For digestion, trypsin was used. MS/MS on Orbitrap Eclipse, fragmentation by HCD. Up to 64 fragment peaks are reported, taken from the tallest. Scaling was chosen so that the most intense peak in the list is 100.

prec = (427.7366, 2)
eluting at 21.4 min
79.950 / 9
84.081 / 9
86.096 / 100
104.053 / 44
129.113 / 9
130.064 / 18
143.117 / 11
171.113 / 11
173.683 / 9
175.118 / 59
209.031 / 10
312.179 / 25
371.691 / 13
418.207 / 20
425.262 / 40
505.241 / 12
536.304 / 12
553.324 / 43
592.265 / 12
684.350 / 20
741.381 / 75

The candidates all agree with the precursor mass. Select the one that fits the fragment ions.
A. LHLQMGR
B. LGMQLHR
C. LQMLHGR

Option B, LGMQLHR. The b and y ion matches total 2 for A, 7 for B and 2 for C.

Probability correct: 99%
Marked peaks:
175.118 → y1 +R
312.179 → y2 +H
425.262 → y3 +L
553.324 → y4 +Q
684.350 → y5 +M
741.381 → y6 +G
171.113 → b2 +LG
536.304 → y4-NH3
143.117 → a2
86.096 → immonium L/I
104.053 → immonium M
129.113 → immonium R